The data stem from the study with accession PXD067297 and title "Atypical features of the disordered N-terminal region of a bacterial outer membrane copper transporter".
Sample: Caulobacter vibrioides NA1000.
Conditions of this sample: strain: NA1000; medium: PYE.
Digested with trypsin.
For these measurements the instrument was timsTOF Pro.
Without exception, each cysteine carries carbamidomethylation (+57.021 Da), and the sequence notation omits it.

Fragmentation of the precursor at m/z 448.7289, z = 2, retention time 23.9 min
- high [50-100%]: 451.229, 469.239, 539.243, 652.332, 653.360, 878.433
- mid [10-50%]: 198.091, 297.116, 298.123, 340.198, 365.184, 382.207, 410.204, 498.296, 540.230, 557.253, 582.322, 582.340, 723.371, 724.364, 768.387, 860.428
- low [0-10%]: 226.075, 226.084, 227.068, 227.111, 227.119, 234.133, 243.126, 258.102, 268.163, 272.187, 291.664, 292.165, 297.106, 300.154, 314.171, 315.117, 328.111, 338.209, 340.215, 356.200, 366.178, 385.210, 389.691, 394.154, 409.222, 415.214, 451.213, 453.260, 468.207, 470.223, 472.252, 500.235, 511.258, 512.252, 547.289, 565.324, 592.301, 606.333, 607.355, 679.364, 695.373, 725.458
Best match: QDALELAH (confidence 99%)
Modified residues: none | Molecular formula: C38H61N11O14 | Error: +3.7 ppm | Bonds covered: 6 of 7 | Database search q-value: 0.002 | Protein match: Methylglutaconyl-CoA hydratase (CCNA_02251, A0A0H3CA75) | Taxon: Caulobacter vibrioides | Measured neutral mass: 895.443 Da | Peptide ends: one end was not made by the enzyme
Assignments: 226.084 (b2-H2O), 227.068 (b2-NH3), 227.111 (y2), 291.664 (y5²⁺), 297.116 (b3-H2O), 300.154 (int(DAL)), 314.171 (int(ALE)), 340.198 (y3), 410.204 (b4-H2O), 451.229 (y4-H2O), 469.239 (y4), 539.243 (b5-H2O), 540.230 (b5-NH3), 557.253 (b5), 582.322 (y5), 652.332 (b6-H2O), 653.360 (y6), 723.371 (b7-H2O), 768.387 (y7)